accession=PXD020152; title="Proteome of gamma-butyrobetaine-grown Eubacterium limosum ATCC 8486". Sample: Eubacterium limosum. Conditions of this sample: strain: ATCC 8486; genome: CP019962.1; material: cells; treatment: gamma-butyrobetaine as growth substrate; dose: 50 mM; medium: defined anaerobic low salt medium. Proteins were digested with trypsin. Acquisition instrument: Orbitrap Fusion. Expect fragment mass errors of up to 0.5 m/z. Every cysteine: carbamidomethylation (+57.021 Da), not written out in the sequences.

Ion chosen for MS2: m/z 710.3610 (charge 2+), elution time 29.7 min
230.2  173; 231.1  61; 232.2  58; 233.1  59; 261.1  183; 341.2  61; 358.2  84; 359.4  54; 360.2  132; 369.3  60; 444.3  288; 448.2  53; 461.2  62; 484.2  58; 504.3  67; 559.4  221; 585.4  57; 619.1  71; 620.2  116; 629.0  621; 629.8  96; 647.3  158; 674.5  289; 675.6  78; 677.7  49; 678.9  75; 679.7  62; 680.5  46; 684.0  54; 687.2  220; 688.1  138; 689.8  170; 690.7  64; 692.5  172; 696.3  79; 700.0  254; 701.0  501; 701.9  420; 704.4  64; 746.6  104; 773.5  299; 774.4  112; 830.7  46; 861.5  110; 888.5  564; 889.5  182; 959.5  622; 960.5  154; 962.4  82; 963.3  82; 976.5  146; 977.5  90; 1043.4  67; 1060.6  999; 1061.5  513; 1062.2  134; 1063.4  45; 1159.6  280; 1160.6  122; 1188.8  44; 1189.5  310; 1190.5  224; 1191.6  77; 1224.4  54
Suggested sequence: YPVTADVDDIVGR [secure]
Mods: none | Molecular formula: C62H98N16O22 | Measured neutral mass: 1418.707 Da | Stretches of unproven order: I10-V11, G12-R13
Annotated peaks:
| m/z | ion |
|---|---|
| 1060.6 | y10 |
| 959.5 | y9 |
| 629.0 | y12(2+) |
| 888.5 | y8 |
| 1061.5 | y10 iso1 |
| 701.0 | precursor-18(2+) |
| 773.5 | y7 |
| 674.5 | y6 |
| 444.3 | y4 |
| 1159.6 | y11 |
| 559.4 | y5 |
| 261.1 | b2 |
| 889.5 | y8 iso1 |
| 647.3 | b6 |
| 960.5 | y9 iso1 |
| 976.5 | b9 |
| 360.2 | b3 |
| 1160.6 | y11 iso1 |
| 774.4 | y7 iso1 |
| 861.5 | b8 |
| 977.5 | b9 iso1 |
| 675.6 | y6 iso1 |
| 504.3 | a5 |
| 461.2 | b4 |
| 233.1 | a2 |
| 232.2 | y2 |